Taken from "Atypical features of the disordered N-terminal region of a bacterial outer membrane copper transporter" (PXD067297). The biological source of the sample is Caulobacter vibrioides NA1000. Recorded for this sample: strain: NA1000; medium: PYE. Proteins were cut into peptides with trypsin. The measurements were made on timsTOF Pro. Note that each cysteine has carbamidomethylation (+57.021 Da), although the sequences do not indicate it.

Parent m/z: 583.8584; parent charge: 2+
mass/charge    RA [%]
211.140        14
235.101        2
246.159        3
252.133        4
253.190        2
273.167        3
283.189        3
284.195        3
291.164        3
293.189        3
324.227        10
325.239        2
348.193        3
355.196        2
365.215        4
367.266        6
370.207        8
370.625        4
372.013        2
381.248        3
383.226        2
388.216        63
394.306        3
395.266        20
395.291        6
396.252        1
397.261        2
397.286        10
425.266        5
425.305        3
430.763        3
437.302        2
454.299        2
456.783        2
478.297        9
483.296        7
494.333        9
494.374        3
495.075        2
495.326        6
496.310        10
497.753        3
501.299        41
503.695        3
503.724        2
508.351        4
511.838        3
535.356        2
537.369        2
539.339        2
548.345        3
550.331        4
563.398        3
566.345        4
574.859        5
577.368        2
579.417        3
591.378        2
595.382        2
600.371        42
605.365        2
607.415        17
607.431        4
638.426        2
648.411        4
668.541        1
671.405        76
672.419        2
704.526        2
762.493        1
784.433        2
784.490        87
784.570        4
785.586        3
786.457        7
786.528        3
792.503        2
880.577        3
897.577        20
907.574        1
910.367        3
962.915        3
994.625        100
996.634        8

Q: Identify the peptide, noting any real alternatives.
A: ATPLLAVLPSGK
How sure: near certain

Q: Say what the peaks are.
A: 994.625 y(10), 784.490 y(8), 671.405 y(7), 388.216 y(4), 600.371 y(6), 501.299 y(5), 897.577 y(9), 395.266 internal PLLA, 607.415 internal PLLAVL, 324.227 internal PLL, 496.310 b(5), 494.333 internal PLLAV, 478.297 b(5)-H2O, 370.207 y(4)-H2O, 483.296 y(5)-H2O, 574.859 precursor-H2O^2+, 252.133 b(3)-H2O, 648.411 b(7)-H2O, 365.215 b(4)-H2O, 284.195 internal LAV, 381.248 internal AVLP, 548.345 y(11)^2+, 291.164 y(3), 355.196 internal LPSG, 539.339 y(11)-H2O^2+, 383.226 b(4)